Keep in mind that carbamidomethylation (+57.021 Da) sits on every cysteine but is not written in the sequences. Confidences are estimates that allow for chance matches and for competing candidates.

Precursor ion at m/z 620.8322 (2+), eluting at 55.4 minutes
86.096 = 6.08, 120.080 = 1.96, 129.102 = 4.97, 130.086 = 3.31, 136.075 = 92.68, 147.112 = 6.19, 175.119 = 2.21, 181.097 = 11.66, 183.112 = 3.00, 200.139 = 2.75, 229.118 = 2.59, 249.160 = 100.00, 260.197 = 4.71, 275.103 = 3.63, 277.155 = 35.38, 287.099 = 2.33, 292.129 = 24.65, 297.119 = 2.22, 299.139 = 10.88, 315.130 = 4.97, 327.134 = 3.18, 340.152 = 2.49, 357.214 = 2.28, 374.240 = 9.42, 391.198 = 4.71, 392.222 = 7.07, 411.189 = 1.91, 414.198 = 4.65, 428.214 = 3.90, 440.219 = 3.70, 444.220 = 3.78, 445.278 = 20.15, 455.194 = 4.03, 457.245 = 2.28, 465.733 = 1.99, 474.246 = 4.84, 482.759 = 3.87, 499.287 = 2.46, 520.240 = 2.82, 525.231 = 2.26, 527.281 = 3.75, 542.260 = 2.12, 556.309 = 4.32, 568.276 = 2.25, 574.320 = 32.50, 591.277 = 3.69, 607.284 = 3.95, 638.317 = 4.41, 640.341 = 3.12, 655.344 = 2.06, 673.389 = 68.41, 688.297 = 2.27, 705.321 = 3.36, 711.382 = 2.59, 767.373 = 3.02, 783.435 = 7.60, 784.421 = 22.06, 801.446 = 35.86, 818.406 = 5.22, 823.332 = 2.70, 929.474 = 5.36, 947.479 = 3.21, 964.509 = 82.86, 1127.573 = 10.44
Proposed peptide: LYYQVEANIK, confident
PTMs: none; Molecular formula: C58H89N13O17; Calculated mass: 1239.6499 Da; Matched intensity: 87%; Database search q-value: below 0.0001; Species: Pisum sativum; Residues the ladder does not order: none
Identified fragments:
147.11 y1
260.20 y2
374.24 y3
445.28 y4
574.32 y5
673.39 y6
801.45 y7
964.51 y8
482.76 y8(2+)
1127.57 y9
277.16 b2
440.22 b3
568.28 b4
129.10 y1-H2O
130.09 y1-NH3
357.21 y3-NH3
556.31 y5-H2O
783.44 y7-H2O
784.42 y7-NH3
392.22 y7-H2O(2+)
947.48 y8-NH3
474.25 y8-NH3(2+)
249.16 a2
229.12 int(VE)
292.13 int(YQ)
297.12 int(EAN-H2O)
299.14 int(YY-CO)
315.13 int(EAN)
327.13 int(YY)
391.20 int(YQV)
414.20 int(VEAN)
428.21 int(QVEA)
455.19 int(YYQ)
520.24 int(YQVE)
86.10 L/I immonium
136.08 Y immonium

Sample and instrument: Biological source: Lathyrus oleraceus. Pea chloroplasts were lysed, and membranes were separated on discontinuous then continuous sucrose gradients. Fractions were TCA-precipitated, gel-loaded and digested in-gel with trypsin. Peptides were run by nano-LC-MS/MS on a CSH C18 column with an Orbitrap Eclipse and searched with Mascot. Recorded for this sample: material: chloroplast membrane fraction; extract: sucrose gradient membrane fraction, in-gel tryptic digest. Proteolysis was carried out with trypsin. The data come from Orbitrap Eclipse.